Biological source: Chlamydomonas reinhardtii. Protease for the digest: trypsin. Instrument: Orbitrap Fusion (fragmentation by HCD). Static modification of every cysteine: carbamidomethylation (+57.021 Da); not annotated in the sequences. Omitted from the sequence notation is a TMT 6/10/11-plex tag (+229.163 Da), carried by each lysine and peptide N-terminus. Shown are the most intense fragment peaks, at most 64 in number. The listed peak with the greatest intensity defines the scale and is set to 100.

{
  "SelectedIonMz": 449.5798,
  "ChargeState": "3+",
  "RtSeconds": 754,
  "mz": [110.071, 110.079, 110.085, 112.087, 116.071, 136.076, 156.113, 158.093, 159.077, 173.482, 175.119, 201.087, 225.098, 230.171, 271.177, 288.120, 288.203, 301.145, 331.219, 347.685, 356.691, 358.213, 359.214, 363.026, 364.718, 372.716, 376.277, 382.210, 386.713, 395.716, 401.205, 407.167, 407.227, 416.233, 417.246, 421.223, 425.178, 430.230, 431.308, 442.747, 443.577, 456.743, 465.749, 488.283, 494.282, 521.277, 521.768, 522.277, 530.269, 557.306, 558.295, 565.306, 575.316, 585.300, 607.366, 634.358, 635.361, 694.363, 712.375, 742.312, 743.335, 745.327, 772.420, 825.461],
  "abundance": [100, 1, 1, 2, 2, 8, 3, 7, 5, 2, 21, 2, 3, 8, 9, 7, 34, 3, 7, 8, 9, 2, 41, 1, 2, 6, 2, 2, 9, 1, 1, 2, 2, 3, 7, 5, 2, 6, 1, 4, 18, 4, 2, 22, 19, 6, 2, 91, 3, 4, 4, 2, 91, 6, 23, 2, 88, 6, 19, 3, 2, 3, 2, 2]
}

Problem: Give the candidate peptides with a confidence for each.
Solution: EYLHSAELR (prob. 99%)

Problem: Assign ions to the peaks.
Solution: 110.071: H immonium; 112.087: R-NH3 immonium; 136.076: Y immonium; 158.093: y1-NH3; 159.077: internal SA; 175.119: y1; 201.087: internal AE; 225.098: internal HS; 230.171: cleaved tag; 271.177: y2-NH3; 288.120: internal SAE; 288.203: y2; 331.219: a1; 347.685: y6-H2O++; 356.691: y6++; 359.214: b1; 386.713: b4++; 401.205: internal SAEL; 417.246: y3; 421.223: b5-H2O++; 425.178: internal HSAE; 430.230: b5++; 443.577: precursor-H2O+++; 456.743: b6-H2O++; 465.749: b6++; 488.283: y4; 494.282: a2; 522.277: b2; 530.269: b7++; 557.306: y5-H2O; 558.295: y5-NH3; 575.316: y5; 607.366: a3; 635.361: b3; 694.363: y6-H2O; 712.375: y6; 772.420: b4; 825.461: y7

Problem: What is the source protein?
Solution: Uncharacterized protein (CHLRE_06g278125v5, A0A2K3DNX1), residues 493 to 501 (not unique: other genes encoding it, 1).

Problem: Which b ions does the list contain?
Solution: b1, b2, b3, b4, b5, b6 and b7.